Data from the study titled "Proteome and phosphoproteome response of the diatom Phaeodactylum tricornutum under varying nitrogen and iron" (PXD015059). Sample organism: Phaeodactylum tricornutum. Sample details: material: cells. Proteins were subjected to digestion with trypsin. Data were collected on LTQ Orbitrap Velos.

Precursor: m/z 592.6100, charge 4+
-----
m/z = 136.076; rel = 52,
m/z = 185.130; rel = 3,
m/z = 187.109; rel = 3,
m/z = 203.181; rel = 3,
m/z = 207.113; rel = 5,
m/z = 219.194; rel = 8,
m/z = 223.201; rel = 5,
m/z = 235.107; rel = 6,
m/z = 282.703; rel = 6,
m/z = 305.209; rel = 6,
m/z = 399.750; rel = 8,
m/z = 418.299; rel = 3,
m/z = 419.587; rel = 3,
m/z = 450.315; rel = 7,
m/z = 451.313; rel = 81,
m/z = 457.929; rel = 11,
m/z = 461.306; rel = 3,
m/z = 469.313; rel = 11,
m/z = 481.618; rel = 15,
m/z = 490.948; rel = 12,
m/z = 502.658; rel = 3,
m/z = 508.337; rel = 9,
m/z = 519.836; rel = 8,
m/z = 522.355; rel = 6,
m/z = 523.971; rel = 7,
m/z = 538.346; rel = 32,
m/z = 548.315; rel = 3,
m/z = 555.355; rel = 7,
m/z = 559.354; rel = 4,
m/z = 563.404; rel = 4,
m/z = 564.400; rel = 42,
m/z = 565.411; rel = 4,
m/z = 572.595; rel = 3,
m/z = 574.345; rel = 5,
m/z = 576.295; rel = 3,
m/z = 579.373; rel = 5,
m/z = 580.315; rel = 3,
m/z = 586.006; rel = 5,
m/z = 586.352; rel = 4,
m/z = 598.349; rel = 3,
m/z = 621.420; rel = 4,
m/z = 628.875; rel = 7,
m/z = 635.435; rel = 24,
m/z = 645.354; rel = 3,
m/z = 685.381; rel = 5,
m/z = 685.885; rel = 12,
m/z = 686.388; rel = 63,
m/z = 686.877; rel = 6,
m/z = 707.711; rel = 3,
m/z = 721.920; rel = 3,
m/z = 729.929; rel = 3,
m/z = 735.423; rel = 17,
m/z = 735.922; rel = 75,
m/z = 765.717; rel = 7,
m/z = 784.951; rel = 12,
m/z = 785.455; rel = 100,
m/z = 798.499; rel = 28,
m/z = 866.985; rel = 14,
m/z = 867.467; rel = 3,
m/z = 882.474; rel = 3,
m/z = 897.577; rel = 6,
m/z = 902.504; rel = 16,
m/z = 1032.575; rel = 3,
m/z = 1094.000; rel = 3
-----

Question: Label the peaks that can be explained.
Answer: [(451.31, "y1"), (564.40, "y2"), (282.70, "y2++"), (635.44, "y3"), (798.50, "y4"), (399.75, "y4++"), (469.31, "b3++"), (519.84, "b4++"), (555.36, "b5++"), (628.88, "b6++"), (686.39, "b7++"), (735.92, "b8++"), (785.46, "b9++"), (866.99, "b10++"), (902.50, "b11++"), (207.11, "int YA-CO"), (235.11, "int YA"), (136.08, "imm Y"), (305.21, "intact tag")]

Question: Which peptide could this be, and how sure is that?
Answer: (+304.21)-K(+304.21)TVTAM(+15.99)DVVYALK(+304.21)
Confidence: 99%

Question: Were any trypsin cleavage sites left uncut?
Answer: Yes; the enzyme missed 1, after K1.

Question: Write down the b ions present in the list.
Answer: b3, b4, b5, b6, b7, b8, b9, b10 and b11.